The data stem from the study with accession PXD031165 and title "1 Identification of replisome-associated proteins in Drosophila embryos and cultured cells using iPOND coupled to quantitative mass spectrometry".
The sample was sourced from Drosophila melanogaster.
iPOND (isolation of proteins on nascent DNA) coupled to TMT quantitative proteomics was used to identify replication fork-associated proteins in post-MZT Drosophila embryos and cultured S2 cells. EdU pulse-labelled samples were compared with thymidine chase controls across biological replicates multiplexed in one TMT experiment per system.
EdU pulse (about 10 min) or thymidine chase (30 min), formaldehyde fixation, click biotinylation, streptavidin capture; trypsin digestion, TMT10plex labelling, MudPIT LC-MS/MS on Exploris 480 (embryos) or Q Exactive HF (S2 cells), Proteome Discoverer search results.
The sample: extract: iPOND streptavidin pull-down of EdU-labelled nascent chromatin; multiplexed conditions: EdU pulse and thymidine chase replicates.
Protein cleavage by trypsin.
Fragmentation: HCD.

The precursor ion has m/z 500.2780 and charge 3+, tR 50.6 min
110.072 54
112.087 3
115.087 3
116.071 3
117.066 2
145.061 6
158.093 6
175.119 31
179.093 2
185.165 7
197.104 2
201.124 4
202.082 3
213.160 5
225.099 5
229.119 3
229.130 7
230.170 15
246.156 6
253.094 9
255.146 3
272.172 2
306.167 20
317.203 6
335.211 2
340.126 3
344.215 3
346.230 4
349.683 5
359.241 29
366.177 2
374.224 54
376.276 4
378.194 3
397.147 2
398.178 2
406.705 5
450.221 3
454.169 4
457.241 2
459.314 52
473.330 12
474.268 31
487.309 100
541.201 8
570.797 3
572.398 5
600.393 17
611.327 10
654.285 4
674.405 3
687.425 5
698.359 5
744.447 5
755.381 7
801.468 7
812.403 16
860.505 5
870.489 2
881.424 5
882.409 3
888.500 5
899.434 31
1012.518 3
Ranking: {"(tmt)-SGLISGGSHDLAR": "99%"}
Modified residues: a TMT 6/10/11-plex tag on the N-terminus
Precursor mass error: +1.3 ppm
Intensity explained: 90%
Backbone bonds with an ion: 12 of 12
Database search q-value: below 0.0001
Source protein: Structural maintenance of chromosomes protein (SMC1, Q9VCD8)
What each peak is: 175.119 y1, 246.156 y2, 359.241 y3, 474.268 y4, 611.327 y5, 306.167 y5^2, 698.359 y6, 349.683 y6^2, 755.381 y7, 378.194 y7^2, 812.403 y8, 406.705 y8^2, 899.434 y9, 450.221 y9^2, 1012.518 y10, 317.203 b1, 374.224 b2, 487.309 b3, 600.393 b4, 687.425 b5, 744.447 b6, 801.468 b7, 888.500 b8, 570.797 b10^2, 158.093 y1-NH3, 229.130 y2-NH3, 457.241 y4-NH3, 881.424 y9-H2O, 882.409 y9-NH3, 870.489 b8-H2O, 346.230 a2, 459.314 a3, 572.398 a4, 860.505 a8, 117.066 int. SG-CO, 145.061 int. SG, 197.104 int. SH-CO, 201.124 int. IS, 202.082 int. SGG, 225.099 int. SH, 229.119 int. DL, 253.094 int. HD, 340.126 int. SHD, 366.177 int. HDL, 397.147 int. GSHD, 110.072 imm H, 112.087 imm R-NH3, 230.170 intact tag